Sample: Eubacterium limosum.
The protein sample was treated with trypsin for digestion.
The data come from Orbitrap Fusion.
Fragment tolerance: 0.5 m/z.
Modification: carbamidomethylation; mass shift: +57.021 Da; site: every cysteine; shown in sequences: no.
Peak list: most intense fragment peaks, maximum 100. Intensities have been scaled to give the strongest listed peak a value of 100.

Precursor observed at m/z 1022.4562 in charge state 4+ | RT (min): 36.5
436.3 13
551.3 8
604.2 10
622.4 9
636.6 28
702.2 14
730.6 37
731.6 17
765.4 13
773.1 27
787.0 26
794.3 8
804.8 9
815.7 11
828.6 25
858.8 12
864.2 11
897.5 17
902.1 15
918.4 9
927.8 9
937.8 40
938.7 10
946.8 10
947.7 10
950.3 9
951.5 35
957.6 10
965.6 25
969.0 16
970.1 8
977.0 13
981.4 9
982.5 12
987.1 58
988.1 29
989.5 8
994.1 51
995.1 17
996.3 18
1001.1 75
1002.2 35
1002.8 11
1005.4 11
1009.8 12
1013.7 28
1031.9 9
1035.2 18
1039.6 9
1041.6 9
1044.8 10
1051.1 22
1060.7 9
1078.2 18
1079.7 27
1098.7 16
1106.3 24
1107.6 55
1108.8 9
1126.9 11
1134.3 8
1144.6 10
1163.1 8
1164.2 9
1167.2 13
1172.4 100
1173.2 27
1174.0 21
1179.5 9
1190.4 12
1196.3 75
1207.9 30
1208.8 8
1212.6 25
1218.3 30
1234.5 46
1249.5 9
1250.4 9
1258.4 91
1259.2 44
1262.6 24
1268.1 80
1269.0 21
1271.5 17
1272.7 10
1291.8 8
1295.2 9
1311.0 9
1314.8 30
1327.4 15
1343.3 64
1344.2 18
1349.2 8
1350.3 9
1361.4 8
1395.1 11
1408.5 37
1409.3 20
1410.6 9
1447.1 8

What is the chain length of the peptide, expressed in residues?
A total of 36 residues.

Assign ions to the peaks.
436.3: y4
551.3: y5
794.3: y7
1001.1: y17²⁺
1107.6: y19²⁺
1258.4: y22²⁺
1314.8: y23²⁺
1343.3: y24²⁺
1408.5: y25²⁺
1196.3: y31³⁺
1234.5: y32³⁺
1268.1: y33³⁺
1134.3: b10
1271.5: b11
636.6: b11²⁺
730.6: b13²⁺
787.0: b14²⁺
937.8: b17²⁺
1079.7: b20²⁺
1447.1: b26²⁺
1172.4: y20²⁺ or y30³⁺
1207.9: y21²⁺ or b22²⁺

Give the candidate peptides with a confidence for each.
DGLTDAFNHYHMGITAENVAEQYDVTREDQDDFAAK (confidence 99%)